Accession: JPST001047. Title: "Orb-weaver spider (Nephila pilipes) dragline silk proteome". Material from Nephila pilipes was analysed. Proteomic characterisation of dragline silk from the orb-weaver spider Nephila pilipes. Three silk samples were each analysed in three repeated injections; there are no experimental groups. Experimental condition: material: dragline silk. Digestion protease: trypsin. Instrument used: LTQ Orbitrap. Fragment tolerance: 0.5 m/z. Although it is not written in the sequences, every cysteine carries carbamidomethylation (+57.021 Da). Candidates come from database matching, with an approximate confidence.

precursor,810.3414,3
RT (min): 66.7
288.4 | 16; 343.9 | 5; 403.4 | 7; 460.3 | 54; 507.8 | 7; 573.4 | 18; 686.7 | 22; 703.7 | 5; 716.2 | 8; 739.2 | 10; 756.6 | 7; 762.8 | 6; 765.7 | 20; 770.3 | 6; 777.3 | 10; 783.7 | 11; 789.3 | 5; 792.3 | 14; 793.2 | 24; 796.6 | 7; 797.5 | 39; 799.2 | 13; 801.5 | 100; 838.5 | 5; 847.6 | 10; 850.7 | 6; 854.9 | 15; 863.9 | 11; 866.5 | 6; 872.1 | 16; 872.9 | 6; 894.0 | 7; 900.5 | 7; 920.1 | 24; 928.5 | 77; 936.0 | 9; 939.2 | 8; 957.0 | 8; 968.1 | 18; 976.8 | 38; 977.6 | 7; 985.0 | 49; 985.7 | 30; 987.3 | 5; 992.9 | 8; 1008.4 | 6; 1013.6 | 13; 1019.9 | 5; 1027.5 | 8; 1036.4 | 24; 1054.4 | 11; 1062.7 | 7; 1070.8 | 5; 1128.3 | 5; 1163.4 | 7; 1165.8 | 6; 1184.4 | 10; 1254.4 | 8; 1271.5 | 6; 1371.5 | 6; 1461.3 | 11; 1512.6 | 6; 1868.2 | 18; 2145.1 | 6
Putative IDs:
#1 DNQSDN[Ammonia-loss]GQDDNDNNVDILGDLR (confidence 40%)
#2 DNQSDNGQ[Ammonia-loss]DDNDNNVDILGDLR (confidence 20%)
The doubt is over which residue is modified.
Precursor neutral mass: 2428.002 Da
Peak labels under the best match: 801.5 -> y7; 928.5 -> b17 2+; 460.3 -> y4; 976.8 -> b18-H2O 2+; 985.7 -> b18 2+; 1036.4 -> y19 2+; 920.1 -> b17-H2O 2+; 686.7 -> y6; 765.7 -> b14 2+; 573.4 -> y5; 872.1 -> b16 2+; 288.4 -> y2; 1054.4 -> b10-H2O; 1027.5 -> y19-H2O 2+; 992.9 -> y18 2+; 403.4 -> y3; 507.8 -> y9 2+; 900.5 -> y8; 1512.6 -> b14-NH3; 1128.3 -> b21 2+; 343.9 -> y6 2+